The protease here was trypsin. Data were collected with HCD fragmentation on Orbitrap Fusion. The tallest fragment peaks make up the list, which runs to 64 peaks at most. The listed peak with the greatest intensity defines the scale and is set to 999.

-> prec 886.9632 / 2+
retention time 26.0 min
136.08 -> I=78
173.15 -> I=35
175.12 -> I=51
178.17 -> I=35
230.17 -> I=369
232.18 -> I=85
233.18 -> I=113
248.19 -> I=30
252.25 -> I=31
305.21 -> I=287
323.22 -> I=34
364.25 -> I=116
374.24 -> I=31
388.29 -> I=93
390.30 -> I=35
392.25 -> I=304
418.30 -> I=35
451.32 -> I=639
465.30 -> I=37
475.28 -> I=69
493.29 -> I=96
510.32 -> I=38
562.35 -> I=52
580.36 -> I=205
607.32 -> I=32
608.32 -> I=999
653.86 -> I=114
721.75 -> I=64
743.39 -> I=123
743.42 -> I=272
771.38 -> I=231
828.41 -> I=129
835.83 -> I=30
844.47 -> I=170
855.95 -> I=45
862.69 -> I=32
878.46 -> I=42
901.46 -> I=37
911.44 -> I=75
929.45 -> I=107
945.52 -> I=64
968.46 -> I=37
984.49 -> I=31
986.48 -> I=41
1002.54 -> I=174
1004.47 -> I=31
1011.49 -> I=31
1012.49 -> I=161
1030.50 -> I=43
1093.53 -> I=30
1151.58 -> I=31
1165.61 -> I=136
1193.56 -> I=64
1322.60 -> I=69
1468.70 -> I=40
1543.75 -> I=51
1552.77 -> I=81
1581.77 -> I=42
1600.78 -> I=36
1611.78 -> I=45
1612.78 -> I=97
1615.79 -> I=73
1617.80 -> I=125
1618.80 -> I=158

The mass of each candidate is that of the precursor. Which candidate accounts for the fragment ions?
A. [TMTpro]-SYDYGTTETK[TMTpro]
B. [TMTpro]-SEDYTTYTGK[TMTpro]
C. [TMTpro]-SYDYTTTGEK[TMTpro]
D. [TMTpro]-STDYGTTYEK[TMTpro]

[TMTpro]-STDYGTTYEK[TMTpro], labeled D. Matches (b and y ions) = 3 for A, 3 for B, 5 for C and 16 for D.

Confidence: 99%
Peaks accounted for: imm(Y) (136.08), tag ion (305.21), a1 (364.25), b1 (392.25), y1 (451.32), a2 (465.30), b2-H2O (475.28), b2 (493.29), y2-H2O (562.35), y2 (580.36), b3 (608.32), a4 (743.39), y3 (743.42), b4 (771.38), b5 (828.41), y4 (844.47), prec-NH3^2 (878.46), a6 (901.46), b6-H2O (911.44), b6 (929.45), y5 (945.52), y6 (1002.54), b7-H2O (1012.49), b7 (1030.50), y7 (1165.61), b8 (1193.56), b9 (1322.60)